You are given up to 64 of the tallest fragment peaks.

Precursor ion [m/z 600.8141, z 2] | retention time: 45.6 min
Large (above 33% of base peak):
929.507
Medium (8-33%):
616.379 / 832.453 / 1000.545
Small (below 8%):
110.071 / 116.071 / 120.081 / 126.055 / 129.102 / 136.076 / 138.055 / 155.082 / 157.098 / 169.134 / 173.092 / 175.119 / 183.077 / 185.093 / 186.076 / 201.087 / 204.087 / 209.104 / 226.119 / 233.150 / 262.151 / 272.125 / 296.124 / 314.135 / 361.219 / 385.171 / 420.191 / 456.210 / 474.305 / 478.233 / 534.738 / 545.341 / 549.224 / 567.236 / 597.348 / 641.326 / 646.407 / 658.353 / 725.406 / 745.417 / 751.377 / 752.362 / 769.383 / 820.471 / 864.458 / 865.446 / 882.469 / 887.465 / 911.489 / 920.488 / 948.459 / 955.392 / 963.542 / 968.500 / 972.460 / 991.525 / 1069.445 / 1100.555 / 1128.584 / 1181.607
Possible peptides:
1. EAAPSEAALVSR (firm, 99%)
Modified residues: none
Precursor error: -0.8 ppm
Matched intensity: 63%
Backbone bonds with an ion: 10 of 11
Observed mass: 1199.614 Da
Explained peaks: y1 at 175.12 | y2 at 262.15 | y3 at 361.22 | y4 at 474.31 | y5 at 545.34 | y6 at 616.38 | y7 at 745.42 | y8 at 832.45 | y9 at 929.51 | y10 at 1000.55 | b2 at 201.09 | b3 at 272.13 | b5 at 456.21 | y9-H2O at 911.49 | b2-H2O at 183.08 | a2 at 173.09 | internal PS-CO at 157.10 | internal PS at 185.09 | internal PSE-H2O at 296.12 | internal PSE at 314.14 | internal APSE at 385.17

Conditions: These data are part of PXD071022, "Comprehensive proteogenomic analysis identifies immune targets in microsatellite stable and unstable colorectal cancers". Origin (species): Homo sapiens. Sample details: material: primary tumor tissue (colon); clinical group: colorectal adenocarcinoma; extract: HLA class I peptides (W6/32 immunoprecipitation). Enzyme field: none; sample not digested. Mass spectrometer: Orbitrap Ascend.